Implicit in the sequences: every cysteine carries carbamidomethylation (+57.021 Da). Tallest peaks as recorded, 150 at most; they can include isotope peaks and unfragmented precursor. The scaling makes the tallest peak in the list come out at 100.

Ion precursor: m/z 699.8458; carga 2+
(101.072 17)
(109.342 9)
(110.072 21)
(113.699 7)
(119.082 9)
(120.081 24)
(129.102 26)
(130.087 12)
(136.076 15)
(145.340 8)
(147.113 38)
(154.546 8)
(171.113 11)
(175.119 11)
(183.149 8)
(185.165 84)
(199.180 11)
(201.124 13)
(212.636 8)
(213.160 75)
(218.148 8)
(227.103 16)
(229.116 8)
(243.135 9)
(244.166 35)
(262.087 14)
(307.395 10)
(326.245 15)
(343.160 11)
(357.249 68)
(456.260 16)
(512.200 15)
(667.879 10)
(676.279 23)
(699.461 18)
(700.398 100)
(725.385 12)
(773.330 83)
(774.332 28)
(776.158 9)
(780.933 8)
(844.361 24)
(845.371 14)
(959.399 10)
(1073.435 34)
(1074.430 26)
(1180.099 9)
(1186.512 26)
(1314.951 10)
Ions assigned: 129.102 = y1-H2O; 130.087 = y1-NH3; 147.113 = y1; 171.113 = int IG; 185.165 = a2; 213.160 = b2; 326.245 = b3; 343.160 = int IGGD; 512.200 = int PPSDD; 676.279 = y6; 773.330 = y7; 774.332 = y7+i; 844.361 = y8; 845.371 = y8+i; 959.399 = y9; 1073.435 = y11; 1074.430 = y11+i; 1186.512 = y12
Suggested sequence: VIIGGDAPPSDDDK, probability 99%
Modified residues: none
Molecular formula: C59H95N15O24
Calculated monoisotopic mass: 1397.6674 Da
Error: +6.9 ppm
Matched intensity: 51%
Residues the ladder does not order: V1-I2, P9-D13

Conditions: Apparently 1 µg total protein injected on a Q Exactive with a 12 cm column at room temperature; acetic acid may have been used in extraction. Protein digestion was performed with trypsin. The technique used to fragment the peptides was HCD.